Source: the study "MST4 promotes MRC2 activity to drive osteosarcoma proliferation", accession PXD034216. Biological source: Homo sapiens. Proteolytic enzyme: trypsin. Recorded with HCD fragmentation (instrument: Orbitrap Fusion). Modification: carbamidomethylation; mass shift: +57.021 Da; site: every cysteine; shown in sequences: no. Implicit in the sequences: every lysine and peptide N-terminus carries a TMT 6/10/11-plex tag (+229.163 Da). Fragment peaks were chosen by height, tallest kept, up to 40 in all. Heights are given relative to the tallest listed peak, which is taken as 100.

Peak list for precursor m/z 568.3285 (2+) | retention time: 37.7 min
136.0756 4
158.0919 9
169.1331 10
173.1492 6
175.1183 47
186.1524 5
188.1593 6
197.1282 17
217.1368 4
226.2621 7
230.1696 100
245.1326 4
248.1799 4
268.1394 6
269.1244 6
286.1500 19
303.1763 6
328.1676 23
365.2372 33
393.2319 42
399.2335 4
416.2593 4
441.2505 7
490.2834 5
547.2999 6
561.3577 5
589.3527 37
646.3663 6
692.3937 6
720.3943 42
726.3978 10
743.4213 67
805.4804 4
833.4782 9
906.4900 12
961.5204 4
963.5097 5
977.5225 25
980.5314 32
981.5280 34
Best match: YPVMIQR
Chance of being right: 0.99
Modified residues: only the fixed ones
Chemical formula: C49[13C]4H87N12[15N]O12S
Precursor mass error: +0.2 ppm
Matched intensity: 78%
Bond coverage: 6 of 6
Protein: Mitochondrial enolase superfamily member 1 (ENOSF1, Q7L5Y1)
Position in protein: 397-403
Protein's organism: Homo sapiens
Observed mass: 1134.642 Da
Order not fixed by the main ion series: none
Fragment matches: 175.1183 = y1; 303.1763 = y2; 416.2593 = y3; 547.2999 = y4; 646.3663 = y5; 743.4213 = y6; 393.2319 = b1; 490.2834 = b2; 589.3527 = b3; 720.3943 = b4; 833.4782 = b5; 158.0919 = y1-NH3; 286.1500 = y2-NH3; 399.2335 = y3-NH3; 726.3978 = y6-NH3; 365.2372 = a1; 561.3577 = a3; 692.3937 = a4; 805.4804 = a5; 169.1331 = PV-CO internal; 197.1282 = PV internal; 217.1368 = MI-CO internal; 245.1326 = MI internal; 328.1676 = PVM internal; 441.2505 = PVMI internal; 136.0756 = immonium Y; 230.1696 = whole tag